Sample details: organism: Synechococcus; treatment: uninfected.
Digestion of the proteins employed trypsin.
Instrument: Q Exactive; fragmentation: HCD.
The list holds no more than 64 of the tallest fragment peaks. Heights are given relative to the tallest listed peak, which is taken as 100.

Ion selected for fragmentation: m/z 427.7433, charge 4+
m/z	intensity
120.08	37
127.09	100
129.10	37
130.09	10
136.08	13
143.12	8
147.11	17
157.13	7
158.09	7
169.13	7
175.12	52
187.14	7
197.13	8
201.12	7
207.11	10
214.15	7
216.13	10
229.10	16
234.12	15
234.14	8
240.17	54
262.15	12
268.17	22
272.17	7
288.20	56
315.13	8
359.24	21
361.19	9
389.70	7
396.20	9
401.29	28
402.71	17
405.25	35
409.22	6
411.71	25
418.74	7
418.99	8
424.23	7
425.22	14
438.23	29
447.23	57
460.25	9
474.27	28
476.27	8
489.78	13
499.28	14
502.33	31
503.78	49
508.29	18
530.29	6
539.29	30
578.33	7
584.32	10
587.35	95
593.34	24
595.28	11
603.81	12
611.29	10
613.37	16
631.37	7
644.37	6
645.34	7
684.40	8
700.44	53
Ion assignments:
- 158.09: y1-NH3
- 175.12: y1
- 288.20: y2
- 361.19: b6(2+)
- 401.29: y3
- 402.71: b7-H2O(2+)
- 411.71: b7(2+)
- 438.23: b8-H2O(2+)
- 447.23: b8(2+)
- 502.33: y4
- 503.78: b9(2+)
- 530.29: b10-H2O(2+)
- 539.29: b10(2+)
- 584.32: b5
- 603.81: b11(2+)
- 613.37: y5-H2O
- 631.37: y5
- 645.34: b12-H2O(2+)
- 684.40: y6-H2O
Shortlist:
- GREIQHTALAETLLR [high]
Mods: none
Mass error: +0.8 ppm
Explained intensity: 35%
Cleavages seen: 10 of 14
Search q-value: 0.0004
Observed mass: 1706.944 Da